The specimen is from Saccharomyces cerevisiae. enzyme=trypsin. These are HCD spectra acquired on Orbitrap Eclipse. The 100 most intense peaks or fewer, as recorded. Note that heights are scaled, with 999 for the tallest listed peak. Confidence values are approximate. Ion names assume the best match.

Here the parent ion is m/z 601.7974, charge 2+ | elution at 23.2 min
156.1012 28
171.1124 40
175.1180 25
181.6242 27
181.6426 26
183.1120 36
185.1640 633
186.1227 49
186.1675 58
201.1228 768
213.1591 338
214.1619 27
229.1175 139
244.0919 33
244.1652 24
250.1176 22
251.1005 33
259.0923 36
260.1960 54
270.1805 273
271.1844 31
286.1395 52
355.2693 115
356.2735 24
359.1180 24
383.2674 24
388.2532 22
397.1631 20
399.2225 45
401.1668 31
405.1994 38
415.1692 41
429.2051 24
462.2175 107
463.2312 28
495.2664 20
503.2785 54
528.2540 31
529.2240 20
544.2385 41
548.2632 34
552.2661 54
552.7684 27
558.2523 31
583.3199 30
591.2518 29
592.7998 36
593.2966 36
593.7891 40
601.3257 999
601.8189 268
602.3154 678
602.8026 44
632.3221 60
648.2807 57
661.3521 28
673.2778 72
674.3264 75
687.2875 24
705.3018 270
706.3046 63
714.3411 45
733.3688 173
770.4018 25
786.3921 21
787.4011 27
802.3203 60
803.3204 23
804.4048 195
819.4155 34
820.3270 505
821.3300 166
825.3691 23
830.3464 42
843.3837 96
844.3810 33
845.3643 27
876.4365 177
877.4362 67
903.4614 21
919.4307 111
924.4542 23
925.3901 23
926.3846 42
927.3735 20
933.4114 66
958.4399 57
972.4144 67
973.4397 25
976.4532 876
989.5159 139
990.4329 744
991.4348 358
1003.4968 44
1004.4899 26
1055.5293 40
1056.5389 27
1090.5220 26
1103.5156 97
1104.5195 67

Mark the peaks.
[(405.20, "y3 +KEE"), (462.22, "y4 +G"), (648.28, "y6 +GE"), (705.30, "y7 +G"), (820.33, "y8 +D"), (933.41, "y9 +I"), (990.43, "y10 +G"), (1103.52, "y11 +L"), (552.27, "y11++"), (213.16, "b2 +VL"), (270.18, "b3 +G"), (383.27, "b4 +I"), (1055.53, "b11"), (259.09, "y2-H2O"), (687.29, "y7-H2O"), (802.32, "y8-H2O"), (972.41, "y10-H2O"), (185.16, "a2"), (355.27, "a4"), (171.11, "internal LG"), (186.12, "internal GK"), (201.12, "internal ID-CO"), (229.12, "internal ID"), (244.09, "internal GGE"), (286.14, "internal GID"), (359.12, "internal DGGE"), (399.22, "internal LGID"), (186.17, "a2 M+1"), (214.16, "b2 M+1"), (271.18, "b3 M+1"), (356.27, "a4 M+1"), (552.77, "y11++ M+1"), (706.30, "y7 M+1"), (803.32, "y8-H2O M+1"), (821.33, "y8 M+1"), (991.43, "y10 M+1"), (1056.54, "b11 M+1"), (1104.52, "y11 M+1")]

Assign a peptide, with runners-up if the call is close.
VLGIDGGEGKEE, confident

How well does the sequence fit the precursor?
Computed m/z 601.7986, giving -2.0 ppm error.

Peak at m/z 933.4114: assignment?
Peak at m/z 933.4114, assigned y9: the last 9 residues (IDGGEGKEE), charge 1+.

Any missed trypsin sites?
The count is 1, after K10.